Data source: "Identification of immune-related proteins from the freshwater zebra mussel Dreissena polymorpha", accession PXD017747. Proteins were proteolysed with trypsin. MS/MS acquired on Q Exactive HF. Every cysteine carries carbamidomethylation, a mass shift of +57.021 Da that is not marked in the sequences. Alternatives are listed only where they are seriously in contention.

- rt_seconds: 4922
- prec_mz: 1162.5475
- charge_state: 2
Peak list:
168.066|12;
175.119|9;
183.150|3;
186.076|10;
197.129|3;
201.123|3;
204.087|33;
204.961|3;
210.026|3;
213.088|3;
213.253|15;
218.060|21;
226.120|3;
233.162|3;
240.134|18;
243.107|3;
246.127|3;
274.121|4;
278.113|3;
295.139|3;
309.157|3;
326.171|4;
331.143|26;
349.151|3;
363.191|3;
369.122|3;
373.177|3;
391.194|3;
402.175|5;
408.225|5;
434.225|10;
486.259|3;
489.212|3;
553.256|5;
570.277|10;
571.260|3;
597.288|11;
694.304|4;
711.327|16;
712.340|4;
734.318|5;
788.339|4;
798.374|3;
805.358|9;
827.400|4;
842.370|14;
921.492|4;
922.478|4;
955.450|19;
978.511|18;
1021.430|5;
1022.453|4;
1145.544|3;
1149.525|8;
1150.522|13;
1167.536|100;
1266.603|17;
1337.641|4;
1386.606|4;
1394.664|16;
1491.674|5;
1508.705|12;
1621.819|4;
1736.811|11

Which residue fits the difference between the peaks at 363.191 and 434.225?
Difference 71.034, in line with alanine (A) (residue mass 71.037).

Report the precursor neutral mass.
Using (m/z − 1.00728) × 2, the mass is 2323.080 Da.

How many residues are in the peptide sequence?
The peptide has 22 residues.

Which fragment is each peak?
ion	m/z
y3+	363.191
y4+	434.225
y5+	597.288
y6+	711.327
y7+	842.370
y8+	955.450
y10+	1167.536
y11+	1266.603
y12+	1337.641
y13+	1394.664
y14+	1508.705
y16+	1736.811
b2+	218.060
b3+	331.143
b5+	489.212
y6-NH3+	694.304
y10-H2O+	1149.525
y14-NH3+	1491.674
b8-H2O+	798.374
internal VP	197.129
internal PD	213.088
internal NGA	243.107
internal CL-CO	246.127
internal CL	274.121
internal NY	278.113
internal PDL	326.171
internal NYA	349.151
internal PDLMNY	734.318

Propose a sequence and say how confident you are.
#1 GCLASVDLNGAVPDLMNYATDK [0.99]

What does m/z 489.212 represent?
The annotation at m/z 489.212 is b5+, which stands for the first 5 residues (GCLAS), charge 1+.

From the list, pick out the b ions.
b2, b3 and b5.